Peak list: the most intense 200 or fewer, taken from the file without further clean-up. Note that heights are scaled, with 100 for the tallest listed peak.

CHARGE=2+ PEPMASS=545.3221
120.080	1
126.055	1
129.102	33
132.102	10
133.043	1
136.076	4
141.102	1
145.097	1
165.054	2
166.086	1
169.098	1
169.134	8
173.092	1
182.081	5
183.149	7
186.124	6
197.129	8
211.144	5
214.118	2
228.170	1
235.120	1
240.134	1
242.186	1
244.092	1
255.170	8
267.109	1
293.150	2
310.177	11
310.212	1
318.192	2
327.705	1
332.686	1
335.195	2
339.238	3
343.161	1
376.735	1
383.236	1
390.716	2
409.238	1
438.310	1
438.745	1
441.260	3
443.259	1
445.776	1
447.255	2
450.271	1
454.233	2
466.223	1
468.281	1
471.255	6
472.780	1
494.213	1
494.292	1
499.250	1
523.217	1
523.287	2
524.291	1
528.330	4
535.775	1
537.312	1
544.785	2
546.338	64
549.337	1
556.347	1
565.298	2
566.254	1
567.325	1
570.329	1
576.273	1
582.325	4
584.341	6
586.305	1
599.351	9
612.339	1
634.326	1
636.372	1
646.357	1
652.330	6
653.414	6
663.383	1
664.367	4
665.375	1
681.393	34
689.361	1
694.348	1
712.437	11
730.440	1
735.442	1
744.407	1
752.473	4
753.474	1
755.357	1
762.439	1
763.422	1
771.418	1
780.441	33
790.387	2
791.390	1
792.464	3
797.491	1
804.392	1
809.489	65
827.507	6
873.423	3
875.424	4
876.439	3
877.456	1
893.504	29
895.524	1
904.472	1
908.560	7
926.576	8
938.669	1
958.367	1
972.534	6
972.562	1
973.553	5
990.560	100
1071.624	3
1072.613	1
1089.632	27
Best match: VPLKENVKY
Assignment confidence: very high
Calculated mass: 1088.6230 Da
Share of listed intensity explained: 45%
Cleavages seen: 8 of 8
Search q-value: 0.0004
Order not fixed by the main ion series: none
Peak identities: 990.560 = y8 | 681.393 = b6 | 893.504 = y7 | 1089.632 = parent | 310.177 = y2 | 197.129 = b2 | 169.134 = a2 | 908.560 = b8 | 186.124 = int(NV-CO) | 652.330 = y5 | 471.255 = int(KENV) | 182.081 = y1 | 211.144 = b4-NH3(2+) | 582.325 = int(PLKEN) | 664.367 = b6-NH3 | 136.076 = Imm-Y | 339.238 = int(PLK) | 523.287 = y4 | 447.255 = y7(2+) | 293.150 = y2-NH3 | 390.716 = y6(2+) | 214.118 = int(NV) | 228.170 = int(VK) | 343.161 = int(ENV) | 663.383 = b6-H2O | 310.212 = b3 | 549.337 = b5-H2O | 762.439 = b7-H2O | 438.310 = b4 | 468.281 = int(PLKE) | 242.186 = int(LK) | 409.238 = y3 | 972.562 = y8-H2O | 332.686 = b6-NH3(2+) | 244.092 = int(EN) | 634.326 = y5-H2O | 445.776 = b8-H2O(2+) | 438.745 = y7-NH3(2+) | 524.291 = y4+i | 665.375 = b6-NH3+i

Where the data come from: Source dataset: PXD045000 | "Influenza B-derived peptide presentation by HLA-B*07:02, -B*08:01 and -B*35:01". Organism of origin: Homo sapiens. No protease was used to prepare these peptides. The mass spectrometer was Q Exactive.